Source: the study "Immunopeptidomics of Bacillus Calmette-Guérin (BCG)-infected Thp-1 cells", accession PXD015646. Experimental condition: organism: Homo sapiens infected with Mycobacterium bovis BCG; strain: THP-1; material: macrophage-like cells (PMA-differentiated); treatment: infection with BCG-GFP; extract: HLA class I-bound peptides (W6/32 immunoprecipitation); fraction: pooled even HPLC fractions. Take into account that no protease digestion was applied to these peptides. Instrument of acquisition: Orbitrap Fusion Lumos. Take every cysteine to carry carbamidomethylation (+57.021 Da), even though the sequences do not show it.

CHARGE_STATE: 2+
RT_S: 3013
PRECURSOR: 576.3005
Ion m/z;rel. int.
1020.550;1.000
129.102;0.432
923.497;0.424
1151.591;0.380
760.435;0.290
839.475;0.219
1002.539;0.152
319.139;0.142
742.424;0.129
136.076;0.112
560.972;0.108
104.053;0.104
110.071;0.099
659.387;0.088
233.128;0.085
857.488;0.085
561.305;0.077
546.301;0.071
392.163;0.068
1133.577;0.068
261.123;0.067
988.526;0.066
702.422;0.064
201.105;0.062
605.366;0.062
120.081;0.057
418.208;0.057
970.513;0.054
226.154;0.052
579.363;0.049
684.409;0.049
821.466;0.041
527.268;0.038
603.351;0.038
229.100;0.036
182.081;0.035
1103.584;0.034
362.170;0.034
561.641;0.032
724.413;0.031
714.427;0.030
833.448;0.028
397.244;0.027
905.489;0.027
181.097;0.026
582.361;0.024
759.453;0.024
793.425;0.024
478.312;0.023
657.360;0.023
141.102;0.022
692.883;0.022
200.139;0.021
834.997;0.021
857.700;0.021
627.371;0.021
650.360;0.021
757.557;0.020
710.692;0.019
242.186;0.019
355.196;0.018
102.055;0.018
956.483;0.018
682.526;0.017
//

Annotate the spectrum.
[(104.05, "imm. M"), (110.07, "imm. H"), (136.08, "imm. Y"), (182.08, "y1"), (201.11, "a2"), (229.10, "b2"), (233.13, "internal-PY-CO"), (242.19, "internal-LK"), (261.12, "internal-PY"), (319.14, "y2"), (362.17, "internal-PYT"), (392.16, "b3"), (418.21, "y3"), (478.31, "internal-LKVH"), (546.30, "y4"), (603.35, "internal-PYTLK"), (659.39, "y5"), (702.42, "internal-PYTLKV"), (742.42, "y6-H2O"), (760.44, "y6"), (905.49, "y7-H2O"), (923.50, "y7"), (970.51, "b8"), (1002.54, "y8-H2O"), (1020.55, "y8"), (1151.59, "precursor")]

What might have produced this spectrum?
MPYTLKVHY (99%)

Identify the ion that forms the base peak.
That peak, m/z 1020.550, is y8: the last 8 residues (PYTLKVHY), charge 1+.